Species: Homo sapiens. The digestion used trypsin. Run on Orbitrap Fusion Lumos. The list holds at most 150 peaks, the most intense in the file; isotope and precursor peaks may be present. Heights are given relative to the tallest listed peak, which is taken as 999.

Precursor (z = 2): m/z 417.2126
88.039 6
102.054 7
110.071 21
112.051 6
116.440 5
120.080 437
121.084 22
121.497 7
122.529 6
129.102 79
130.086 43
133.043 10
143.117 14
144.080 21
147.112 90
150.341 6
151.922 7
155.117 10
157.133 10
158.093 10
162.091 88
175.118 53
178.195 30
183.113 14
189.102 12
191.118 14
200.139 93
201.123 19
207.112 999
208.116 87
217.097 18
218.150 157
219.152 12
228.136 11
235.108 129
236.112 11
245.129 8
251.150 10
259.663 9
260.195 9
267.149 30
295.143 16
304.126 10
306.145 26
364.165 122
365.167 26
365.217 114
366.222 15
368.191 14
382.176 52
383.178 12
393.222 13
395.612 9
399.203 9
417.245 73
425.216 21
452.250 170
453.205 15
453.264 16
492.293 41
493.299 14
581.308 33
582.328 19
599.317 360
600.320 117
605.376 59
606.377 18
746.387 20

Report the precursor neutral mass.
832.411 Da [(m/z − 1.00728) × 2].

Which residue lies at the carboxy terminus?
Lysine, symbol K.

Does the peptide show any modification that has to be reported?
No.

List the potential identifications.
  SFFSFAK - 99%

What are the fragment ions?
120.080 immonium F; 121.084 immonium F iso1; 129.102 y1-H2O; 130.086 y1-NH3; 147.112 y1; 200.139 y2-H2O; 201.123 y2-NH3; 207.112 a2; 208.116 a2 iso1; 217.097 b2-H2O; 218.150 y2; 219.152 y2 iso1; 235.108 b2; 236.112 b2 iso1; 267.149 internal FF-CO; 295.143 internal FF; 306.145 internal SFA; 364.165 b3-H2O; 365.167 b3-H2O iso1; 365.217 y3; 366.222 y3 iso1; 382.176 b3; 383.178 b3 iso1; 452.250 y4; 581.308 y5-H2O; 599.317 y5; 600.320 y5 iso1; 746.387 y6

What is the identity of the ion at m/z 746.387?
m/z 746.387: y6, the last 6 residues (FFSFAK), charge 1+.

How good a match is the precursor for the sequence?
The deviation from the calculated m/z of 417.2132 is -1.5 ppm.